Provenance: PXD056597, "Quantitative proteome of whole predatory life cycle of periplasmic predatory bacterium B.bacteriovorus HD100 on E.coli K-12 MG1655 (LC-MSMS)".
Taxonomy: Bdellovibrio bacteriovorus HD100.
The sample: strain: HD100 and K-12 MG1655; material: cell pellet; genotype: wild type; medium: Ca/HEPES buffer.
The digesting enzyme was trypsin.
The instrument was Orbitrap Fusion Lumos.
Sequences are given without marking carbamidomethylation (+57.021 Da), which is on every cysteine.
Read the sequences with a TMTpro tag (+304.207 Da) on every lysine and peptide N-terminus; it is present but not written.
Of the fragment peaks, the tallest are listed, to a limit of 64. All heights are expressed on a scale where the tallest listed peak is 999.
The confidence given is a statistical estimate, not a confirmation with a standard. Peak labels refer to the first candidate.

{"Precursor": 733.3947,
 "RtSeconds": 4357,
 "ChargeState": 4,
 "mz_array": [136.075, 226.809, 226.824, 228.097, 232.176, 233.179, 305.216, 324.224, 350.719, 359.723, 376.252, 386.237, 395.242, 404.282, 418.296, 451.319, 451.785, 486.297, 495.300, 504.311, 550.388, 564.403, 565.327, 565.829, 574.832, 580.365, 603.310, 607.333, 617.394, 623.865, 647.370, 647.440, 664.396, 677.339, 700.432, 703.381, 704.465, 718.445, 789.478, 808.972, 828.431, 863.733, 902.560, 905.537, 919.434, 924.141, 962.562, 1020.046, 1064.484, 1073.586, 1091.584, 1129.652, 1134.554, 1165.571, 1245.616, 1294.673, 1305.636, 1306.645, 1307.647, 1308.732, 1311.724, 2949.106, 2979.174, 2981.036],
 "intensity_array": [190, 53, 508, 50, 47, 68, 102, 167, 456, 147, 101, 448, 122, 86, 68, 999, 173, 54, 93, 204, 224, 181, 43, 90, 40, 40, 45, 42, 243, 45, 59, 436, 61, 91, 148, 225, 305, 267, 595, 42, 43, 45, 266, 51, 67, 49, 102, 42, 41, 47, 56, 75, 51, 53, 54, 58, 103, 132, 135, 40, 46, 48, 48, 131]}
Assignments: 451.319 y1; 550.388 y2; 647.440 y3; 324.224 y3(2+); 704.465 y4; 905.537 y6; 962.562 y7; 376.252 b1; 504.311 b2; 617.394 b3; 718.445 b4; 789.478 b5; 902.560 b6; 1073.586 y8-17; 486.297 b2-18; 700.432 b4-18; 1129.652 b9-18; 136.075 imm Y; 305.216 tag ion
Peptide matches:
* AQLTAISGTYVGQMDQGNSGPVK (very high, 99%)
Chemical formula: C114[13C]14H210N30[15N]4O41S; Monoisotopic mass: 2929.5465 Da; Mass error: +1.1 ppm; Share of listed intensity explained: 50%; Cleavages seen: 12 of 22; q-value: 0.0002; Measured neutral mass: 2929.550 Da